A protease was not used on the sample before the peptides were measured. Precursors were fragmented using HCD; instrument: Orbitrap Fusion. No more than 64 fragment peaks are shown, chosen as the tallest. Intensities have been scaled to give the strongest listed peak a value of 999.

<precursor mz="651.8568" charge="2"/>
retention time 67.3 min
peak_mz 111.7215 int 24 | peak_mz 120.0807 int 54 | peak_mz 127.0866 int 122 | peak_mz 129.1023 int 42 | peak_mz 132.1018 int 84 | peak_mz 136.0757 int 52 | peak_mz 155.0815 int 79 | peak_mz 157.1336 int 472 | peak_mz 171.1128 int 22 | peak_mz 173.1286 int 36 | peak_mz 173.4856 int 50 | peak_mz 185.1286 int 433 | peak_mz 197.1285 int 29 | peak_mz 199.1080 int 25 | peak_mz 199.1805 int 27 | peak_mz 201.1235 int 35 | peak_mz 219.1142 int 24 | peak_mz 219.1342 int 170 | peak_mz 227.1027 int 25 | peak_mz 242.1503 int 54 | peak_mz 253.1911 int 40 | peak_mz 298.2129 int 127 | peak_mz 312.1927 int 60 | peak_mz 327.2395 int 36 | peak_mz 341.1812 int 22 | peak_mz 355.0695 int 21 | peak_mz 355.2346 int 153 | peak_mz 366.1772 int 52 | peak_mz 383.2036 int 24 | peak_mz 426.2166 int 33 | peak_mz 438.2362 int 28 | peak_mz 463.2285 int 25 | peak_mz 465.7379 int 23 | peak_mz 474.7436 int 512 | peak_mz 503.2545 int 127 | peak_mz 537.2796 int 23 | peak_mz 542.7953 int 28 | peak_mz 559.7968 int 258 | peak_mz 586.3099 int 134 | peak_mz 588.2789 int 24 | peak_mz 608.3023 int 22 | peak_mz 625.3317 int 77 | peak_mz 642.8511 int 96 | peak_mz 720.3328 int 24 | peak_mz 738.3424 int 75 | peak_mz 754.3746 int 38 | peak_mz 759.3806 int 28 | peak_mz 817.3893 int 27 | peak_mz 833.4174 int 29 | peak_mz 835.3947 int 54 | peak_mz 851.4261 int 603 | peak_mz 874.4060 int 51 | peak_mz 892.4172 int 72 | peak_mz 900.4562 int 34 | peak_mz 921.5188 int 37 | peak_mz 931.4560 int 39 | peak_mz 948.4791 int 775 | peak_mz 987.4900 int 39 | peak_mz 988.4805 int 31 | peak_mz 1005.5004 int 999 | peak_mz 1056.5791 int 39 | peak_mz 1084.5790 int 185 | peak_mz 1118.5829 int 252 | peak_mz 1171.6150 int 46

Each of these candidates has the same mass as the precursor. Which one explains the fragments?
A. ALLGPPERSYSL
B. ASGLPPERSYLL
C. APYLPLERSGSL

Candidate A, ALLGPPERSYSL. Number of matched b and y ions: 20 for A, 3 for B and 6 for C.

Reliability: 0.99
Assigned peaks:
1005.5004	y9
948.4791	y8
851.4261	y7
474.7436	y8++
157.1336	a2
185.1286	b2
559.7968	y10++
1118.5829	y10
1084.5790	b10
219.1342	y2
355.2346	b4
586.3099	b11++
298.2129	b3
503.2545	y9++
127.0866	int(GP-CO)
642.8511	precursor-H2O++
132.1018	y1
155.0815	int(GP)
625.3317	y5
136.0757	Y immonium
1171.6150	b11
931.4560	y8-NH3
1056.5791	a10
987.4900	y9-H2O
754.3746	y6
921.5188	b9
327.2395	a4
201.1235	y2-H2O
426.2166	y7++
988.4805	y9-NH3
833.4174	y7-H2O
542.7953	b10++
199.1080	int(PE-CO)
227.1027	int(PE)
720.3328	int(PERSYS)
383.2036	int(PER)
465.7379	y8-H2O++
608.3023	y5-NH3
171.1128	int(LG)